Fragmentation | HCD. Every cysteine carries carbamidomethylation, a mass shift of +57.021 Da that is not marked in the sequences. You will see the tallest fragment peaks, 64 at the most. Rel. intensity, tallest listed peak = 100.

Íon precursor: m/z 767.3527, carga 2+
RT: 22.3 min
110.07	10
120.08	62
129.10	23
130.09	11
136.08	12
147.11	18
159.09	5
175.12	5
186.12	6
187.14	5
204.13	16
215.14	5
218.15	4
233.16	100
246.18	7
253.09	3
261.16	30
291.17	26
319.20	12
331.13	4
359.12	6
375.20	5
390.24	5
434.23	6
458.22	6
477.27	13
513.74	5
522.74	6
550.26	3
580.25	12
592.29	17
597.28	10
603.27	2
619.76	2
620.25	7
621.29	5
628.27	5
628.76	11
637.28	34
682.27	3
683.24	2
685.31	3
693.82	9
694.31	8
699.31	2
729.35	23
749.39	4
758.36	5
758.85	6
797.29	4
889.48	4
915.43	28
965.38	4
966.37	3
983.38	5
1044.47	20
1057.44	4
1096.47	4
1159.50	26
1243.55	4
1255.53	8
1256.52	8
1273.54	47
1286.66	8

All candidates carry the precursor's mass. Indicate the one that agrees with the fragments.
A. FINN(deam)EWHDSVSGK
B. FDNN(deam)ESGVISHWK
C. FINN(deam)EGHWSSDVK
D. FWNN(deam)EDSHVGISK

A

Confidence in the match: 0.99
Assigned peaks:
mz,ion
110.07,immonium H
120.08,immonium F
129.10,y1-H2O
130.09,y1-NH3
147.11,y1
159.09,immonium W
186.12,y2-H2O
204.13,y2
233.16,a2
253.09,internal HD
261.16,b2
291.17,y3
359.12,internal NN(deam)E
375.20,b3
390.24,y4
458.22,y8^2+
477.27,y5
513.74,y9-H2O^2+
522.74,y9^2+
580.25,y10^2+
592.29,y6
628.27,y11-H2O^2+
628.76,y11-NH3^2+
637.28,y11^2+
693.82,y12^2+
729.35,y7
758.85,prec-NH3^2+
915.43,y8
1044.47,y9
1057.44,b8
1159.50,y10
1243.55,b10
1255.53,y11-H2O
1256.52,y11-NH3
1273.54,y11